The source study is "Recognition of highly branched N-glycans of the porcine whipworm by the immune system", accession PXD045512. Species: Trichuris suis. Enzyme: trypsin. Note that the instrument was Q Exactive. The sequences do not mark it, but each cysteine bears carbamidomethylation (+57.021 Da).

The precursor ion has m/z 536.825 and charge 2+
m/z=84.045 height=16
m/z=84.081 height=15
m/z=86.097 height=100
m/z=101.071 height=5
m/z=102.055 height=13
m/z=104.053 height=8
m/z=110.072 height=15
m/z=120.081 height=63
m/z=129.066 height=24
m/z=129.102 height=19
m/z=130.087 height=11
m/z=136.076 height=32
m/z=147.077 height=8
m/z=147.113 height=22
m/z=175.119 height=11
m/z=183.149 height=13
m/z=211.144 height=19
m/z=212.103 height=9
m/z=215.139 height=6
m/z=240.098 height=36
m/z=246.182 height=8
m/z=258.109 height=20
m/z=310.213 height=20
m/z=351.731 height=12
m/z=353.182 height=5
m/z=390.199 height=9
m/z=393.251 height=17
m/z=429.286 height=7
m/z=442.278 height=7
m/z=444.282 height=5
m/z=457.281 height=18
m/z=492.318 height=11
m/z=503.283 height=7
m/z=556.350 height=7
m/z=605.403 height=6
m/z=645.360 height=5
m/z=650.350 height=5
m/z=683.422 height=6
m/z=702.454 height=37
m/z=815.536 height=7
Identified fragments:
y1+ +K 147.11
y2+ +V 246.18
y3+ +F 393.25
y4+ +V 492.32
y5+ +L 605.40
y6+ +P 702.45
y6++ 351.73
y7+ +L 815.54
b2+ +EQ 258.11
y1-H2O+ 129.10
y1-NH3+ 130.09
b2-H2O+ 240.10
b3-H2O+ 353.18
a1+ 102.06
internal LP-CO 183.15
internal LP 211.14
internal PLV 310.21
internal PLVF 457.28
internal PLVFV 556.35
immonium E-H2O 84.05
immonium K-NH3 84.08
immonium L/I 86.10
immonium Q 101.07
immonium F 120.08
Possible sequences:
  EQLPLVFVK (confidence 99%)
Modified residues: none; Elemental formula: C52H85N11O13; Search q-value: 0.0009; Precursor neutral mass: 1071.635 Da; Residues whose order the peaks leave open: E1-Q2